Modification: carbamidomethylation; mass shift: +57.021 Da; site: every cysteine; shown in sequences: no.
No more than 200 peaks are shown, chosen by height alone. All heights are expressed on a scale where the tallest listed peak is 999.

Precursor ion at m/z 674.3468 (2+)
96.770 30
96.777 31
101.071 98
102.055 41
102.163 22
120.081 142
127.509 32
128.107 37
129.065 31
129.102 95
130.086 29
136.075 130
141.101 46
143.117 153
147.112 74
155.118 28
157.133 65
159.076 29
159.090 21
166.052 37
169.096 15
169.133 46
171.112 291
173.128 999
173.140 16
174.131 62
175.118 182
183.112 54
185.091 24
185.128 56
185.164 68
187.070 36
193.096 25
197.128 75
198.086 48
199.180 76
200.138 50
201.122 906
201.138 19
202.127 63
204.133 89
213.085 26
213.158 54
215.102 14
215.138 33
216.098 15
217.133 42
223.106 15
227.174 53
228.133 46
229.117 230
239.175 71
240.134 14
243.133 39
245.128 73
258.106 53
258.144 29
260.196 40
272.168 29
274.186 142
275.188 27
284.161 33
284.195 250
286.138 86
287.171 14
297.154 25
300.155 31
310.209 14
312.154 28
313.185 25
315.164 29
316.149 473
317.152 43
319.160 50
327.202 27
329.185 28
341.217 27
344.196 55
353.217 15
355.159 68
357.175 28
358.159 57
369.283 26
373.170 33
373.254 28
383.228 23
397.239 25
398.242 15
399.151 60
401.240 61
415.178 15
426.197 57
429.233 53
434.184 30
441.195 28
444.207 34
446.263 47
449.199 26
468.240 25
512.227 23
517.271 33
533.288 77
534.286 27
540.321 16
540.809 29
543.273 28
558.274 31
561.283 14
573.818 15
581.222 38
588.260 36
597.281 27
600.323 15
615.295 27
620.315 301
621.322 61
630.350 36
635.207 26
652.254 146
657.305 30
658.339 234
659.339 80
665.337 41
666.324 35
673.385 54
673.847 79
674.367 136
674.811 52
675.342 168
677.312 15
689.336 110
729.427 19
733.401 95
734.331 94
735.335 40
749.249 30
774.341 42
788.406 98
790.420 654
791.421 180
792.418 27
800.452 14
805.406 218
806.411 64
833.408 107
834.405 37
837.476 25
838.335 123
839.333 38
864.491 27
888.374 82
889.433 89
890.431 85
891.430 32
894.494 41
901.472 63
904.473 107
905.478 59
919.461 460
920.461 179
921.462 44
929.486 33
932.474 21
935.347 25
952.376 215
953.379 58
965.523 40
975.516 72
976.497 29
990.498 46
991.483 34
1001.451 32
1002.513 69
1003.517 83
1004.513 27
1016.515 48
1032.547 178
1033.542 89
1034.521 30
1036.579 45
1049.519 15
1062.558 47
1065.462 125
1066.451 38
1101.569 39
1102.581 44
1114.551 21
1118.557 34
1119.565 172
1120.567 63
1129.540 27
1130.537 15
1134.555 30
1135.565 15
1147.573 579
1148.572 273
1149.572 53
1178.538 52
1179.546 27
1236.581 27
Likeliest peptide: TVDLEGLSCVVR
Reliability: confident, 99%
Not ruled out: -
Mods: only the fixed ones
Calculated monoisotopic mass: 1346.6864 Da
Error: -5.5 ppm
Explained intensity: 48%
Backbone bonds with an ion: 10 of 11
Order not fixed by the main ion series: T1-V2
What each peak is:
ion	m/z
y1	175.118
y2	274.186
y3	373.254
y4	533.288
y5	620.315
y6	733.401
y7	790.420
y8	919.461
y9	1032.547
y10	1147.573
b2	201.122
b3	316.149
b4	429.233
b5	558.274
b6	615.295
b2-H2O	183.112
b6-H2O	597.281
a2	173.128
a4	401.240
precursor-H2O++	665.337
int. GL-CO	143.117
int. EG-CO	159.076
int. GL	171.112
int. EG	187.070
int. VD	215.102
int. LE-CO	215.138
int. DL	229.117
int. GLS-H2O	240.134
int. LE	243.133
int. GLS	258.144
int. LEG	300.155
int. DLE	358.159
int. DLEG	415.178
immonium E	102.055
a2 iso1	174.131
b2 iso1	202.127
y2 iso1	275.188
b3 iso1	317.152
y5 iso1	621.322
y7 iso1	791.421
y7 iso2	792.418
y8 iso1	920.461
y8 iso2	921.462
y9 iso1	1033.542
y10 iso1	1148.572
y10 iso2	1149.572

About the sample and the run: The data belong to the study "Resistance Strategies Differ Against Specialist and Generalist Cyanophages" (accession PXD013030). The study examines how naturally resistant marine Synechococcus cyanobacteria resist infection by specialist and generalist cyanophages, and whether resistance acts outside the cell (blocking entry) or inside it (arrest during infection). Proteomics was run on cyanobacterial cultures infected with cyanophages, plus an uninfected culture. Experimental condition: organism: Synechococcus; treatment: cyanophage infection. Proteins were cut into peptides with trypsin. Tandem mass spectra were obtained on Q Exactive by means of HCD fragmentation.